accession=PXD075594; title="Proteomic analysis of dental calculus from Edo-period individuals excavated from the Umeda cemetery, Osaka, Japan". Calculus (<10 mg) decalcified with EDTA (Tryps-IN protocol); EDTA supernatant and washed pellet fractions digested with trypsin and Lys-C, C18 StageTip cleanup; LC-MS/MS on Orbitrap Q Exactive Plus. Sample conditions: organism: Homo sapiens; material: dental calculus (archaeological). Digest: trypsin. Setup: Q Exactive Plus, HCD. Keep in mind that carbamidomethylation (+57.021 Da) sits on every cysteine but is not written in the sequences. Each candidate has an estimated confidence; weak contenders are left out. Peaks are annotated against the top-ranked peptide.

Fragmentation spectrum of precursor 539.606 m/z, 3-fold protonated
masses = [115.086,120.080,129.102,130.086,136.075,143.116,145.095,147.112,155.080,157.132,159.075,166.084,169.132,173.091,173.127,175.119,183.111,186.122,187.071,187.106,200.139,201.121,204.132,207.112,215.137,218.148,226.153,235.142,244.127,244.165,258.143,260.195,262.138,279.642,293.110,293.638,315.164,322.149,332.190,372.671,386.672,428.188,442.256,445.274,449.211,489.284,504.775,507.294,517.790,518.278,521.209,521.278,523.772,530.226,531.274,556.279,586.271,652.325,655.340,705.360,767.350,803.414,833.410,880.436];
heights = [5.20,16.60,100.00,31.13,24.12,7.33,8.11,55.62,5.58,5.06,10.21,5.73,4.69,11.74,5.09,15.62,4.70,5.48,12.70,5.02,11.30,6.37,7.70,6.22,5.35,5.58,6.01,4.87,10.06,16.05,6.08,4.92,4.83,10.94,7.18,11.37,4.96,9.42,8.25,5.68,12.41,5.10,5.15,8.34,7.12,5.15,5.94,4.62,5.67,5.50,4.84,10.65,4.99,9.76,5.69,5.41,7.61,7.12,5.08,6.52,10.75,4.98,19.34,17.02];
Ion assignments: y1 +K = 147.112, y2 +A = 218.148, y3 +N = 332.190, y4 +I = 445.274, b3 +REY = 449.211, b4 +H = 586.271, b4²⁺ = 293.638, b5²⁺ +G = 322.149, b6²⁺ +E = 386.672, b9²⁺ +TDA = 530.226, y1-H2O = 129.102, y1-NH3 = 130.086, y2-H2O = 200.139, y2-NH3 = 201.121, y3-NH3 = 315.164, b7-H2O²⁺ = 428.188, immonium Y = 136.075
Rank 1: REYHGETDALINAK - 0.99
Molecular formula: C69H109N21O24
Matched intensity: 47%
Order not shown by the fragments: R1-Y3, T7-A9